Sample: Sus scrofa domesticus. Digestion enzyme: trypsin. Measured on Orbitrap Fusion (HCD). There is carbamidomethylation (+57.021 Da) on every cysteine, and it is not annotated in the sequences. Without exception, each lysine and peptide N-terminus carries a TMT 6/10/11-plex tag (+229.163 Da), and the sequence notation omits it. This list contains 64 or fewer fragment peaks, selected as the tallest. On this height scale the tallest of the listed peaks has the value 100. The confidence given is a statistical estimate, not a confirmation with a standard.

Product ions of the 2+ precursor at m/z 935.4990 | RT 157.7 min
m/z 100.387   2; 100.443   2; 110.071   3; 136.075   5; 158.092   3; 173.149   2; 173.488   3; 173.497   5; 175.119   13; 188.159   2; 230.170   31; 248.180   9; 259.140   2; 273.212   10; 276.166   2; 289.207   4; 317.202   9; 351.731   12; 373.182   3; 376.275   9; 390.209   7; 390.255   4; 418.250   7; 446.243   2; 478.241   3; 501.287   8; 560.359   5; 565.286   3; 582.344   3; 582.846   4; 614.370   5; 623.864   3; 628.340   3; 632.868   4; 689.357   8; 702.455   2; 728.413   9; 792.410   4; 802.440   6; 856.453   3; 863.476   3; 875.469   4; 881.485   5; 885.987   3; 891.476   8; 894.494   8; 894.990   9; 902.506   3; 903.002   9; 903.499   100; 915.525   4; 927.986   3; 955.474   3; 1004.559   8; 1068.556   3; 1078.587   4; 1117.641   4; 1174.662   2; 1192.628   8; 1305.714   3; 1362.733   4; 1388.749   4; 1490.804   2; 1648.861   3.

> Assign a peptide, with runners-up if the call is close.
* STM[+15.9949]INYLLGLENTR (prob. 99%)

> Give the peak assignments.
immonium Y = 136.075, y1-NH3+ = 158.092, y1+ = 175.119, tag ion = 230.170, y2-NH3+ = 259.140, y2+ = 276.166, a1+ = 289.207, b1+ = 317.202, y3-NH3+ = 373.182, y3+ = 390.209, a2+ = 390.255, b2+ = 418.250, b3-CH4SO+ = 501.287, b3+ = 565.286, b4-CH4SO+ = 614.370, y6+ = 689.357, b5-CH4SO+ = 728.413, b5+ = 792.410, y7+ = 802.440, b6-CH4SO+ = 891.476, prec-CH4SO++ = 903.499, y8+ = 915.525, b6+ = 955.474, b7-CH4SO+ = 1004.559, b7+ = 1068.556, y9+ = 1078.587, b8-CH4SO+ = 1117.641, b9-CH4SO+ = 1174.662, y10+ = 1192.628, y11+ = 1305.714, y12-CH4SO+ = 1388.749

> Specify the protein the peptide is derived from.
Sarcalumenin (SRL, F1RK48), residues 438 to 451.

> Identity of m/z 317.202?
The ion b1+ gives the peak at m/z 317.202; it corresponds to the first residue (S), charge 1+.

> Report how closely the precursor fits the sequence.
Theoretical m/z = 935.5007, thus error = -1.8 ppm.

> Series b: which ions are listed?
b1, b2, b3, b5, b6 and b7.